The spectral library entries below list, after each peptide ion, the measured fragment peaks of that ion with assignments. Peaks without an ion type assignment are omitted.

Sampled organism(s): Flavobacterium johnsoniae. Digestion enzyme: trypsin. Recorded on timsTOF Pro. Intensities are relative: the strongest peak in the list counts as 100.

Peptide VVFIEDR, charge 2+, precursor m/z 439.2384
-----
(381.198,9) y6-NH3 2+
(419.196,5) y3
(532.280,12) y4
(679.338,100) y5
(778.401,5) y6
-----
ID confidence: 90%